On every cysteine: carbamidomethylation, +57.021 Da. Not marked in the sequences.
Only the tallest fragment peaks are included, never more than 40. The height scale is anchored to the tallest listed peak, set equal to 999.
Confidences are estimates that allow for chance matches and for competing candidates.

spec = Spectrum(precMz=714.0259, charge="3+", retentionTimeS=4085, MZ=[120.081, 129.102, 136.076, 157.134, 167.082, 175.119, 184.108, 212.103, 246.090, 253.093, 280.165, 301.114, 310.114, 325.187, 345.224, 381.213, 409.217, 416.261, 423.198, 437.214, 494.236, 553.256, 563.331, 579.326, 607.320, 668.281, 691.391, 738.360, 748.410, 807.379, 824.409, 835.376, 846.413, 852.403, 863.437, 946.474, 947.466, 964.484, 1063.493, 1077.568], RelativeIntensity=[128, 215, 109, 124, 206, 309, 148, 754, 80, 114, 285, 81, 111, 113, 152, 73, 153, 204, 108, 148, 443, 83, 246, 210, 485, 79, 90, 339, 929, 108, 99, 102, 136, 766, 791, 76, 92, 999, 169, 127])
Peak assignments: 175.119: y1, 345.224: y3, 416.261: y4, 563.331: y5, 691.391: y6, 748.410: y7, 863.437: y8, 964.484: y9, 1077.568: y10, 437.214: b4, 494.236: b5, 607.320: b6, 738.360: b7, 852.403: b8, 1063.493: b10, 846.413: y8-NH3, 946.474: y9-H2O, 947.466: y9-NH3, 835.376: b8-NH3, 157.134: a2, 409.217: a4, 579.326: a6, 824.409: a8, 184.108: internal NP-CO, 212.103: internal NP, 246.090: internal MN, 253.093: internal DH, 301.114: internal DGQ, 310.114: internal DHG, 325.187: internal PNI, 423.198: internal IDHG, 120.081: immonium F
Shortlist: {"AIDHGIMNPNITDGQFAGLR": "99%"}
Modified residues: none; Chemical formula: C92H146N28O29S; Theoretical neutral mass: 2139.0531 Da; Error: +1.3 ppm; Backbone bonds with an ion: 14 of 19; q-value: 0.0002; Taxon: Treponema denticola

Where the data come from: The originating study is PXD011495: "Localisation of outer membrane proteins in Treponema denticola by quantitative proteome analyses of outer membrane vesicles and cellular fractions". Sample species: Treponema denticola ATCC 35405. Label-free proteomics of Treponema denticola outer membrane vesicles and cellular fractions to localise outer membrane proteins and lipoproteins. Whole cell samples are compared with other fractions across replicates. Experimental condition: strain: ATCC 35405. Enzyme used for proteolysis: trypsin. Which instrument? Q Exactive.